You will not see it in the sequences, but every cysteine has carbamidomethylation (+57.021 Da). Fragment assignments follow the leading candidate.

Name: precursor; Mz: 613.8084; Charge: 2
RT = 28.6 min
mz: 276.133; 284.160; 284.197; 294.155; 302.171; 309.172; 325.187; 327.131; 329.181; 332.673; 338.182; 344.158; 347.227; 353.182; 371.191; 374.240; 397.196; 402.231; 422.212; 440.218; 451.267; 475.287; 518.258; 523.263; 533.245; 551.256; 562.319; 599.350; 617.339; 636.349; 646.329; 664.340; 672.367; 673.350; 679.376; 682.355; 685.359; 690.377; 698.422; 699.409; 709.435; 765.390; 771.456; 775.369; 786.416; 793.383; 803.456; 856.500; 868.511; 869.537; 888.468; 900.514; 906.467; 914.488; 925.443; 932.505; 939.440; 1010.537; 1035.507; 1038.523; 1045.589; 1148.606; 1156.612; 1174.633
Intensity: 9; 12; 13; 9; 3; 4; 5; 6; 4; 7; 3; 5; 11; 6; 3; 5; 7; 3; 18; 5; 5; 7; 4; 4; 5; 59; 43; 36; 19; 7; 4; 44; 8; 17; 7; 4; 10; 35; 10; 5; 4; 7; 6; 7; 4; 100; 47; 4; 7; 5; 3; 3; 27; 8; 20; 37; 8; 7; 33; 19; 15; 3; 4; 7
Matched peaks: y7 at 925.443; y8 at 1038.523; b3-18 at 284.160; y5 at 679.376; y3 at 451.267; b3 at 302.171; y2 at 338.182
Call: STLMDEVLYR (90%)
Mods: none | Monoisotopic mass: 1225.6013 Da | Precursor mass error: +0.8 ppm | Bonds covered: 5 of 9 | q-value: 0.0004 | Taxon: Myxococcus xanthus | Order not fixed by the main ion series: S1-T2, M4-D5, E6-V7, Y9-R10

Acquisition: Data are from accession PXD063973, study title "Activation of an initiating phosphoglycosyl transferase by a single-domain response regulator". The specimen is from Myxococcus xanthus DK 1622. Experimental condition: strain: DK1622 background; material: cells. Digestion of the proteins employed trypsin. Fragmentation was carried out by HCD, with Orbitrap Exploris 480 as the instrument.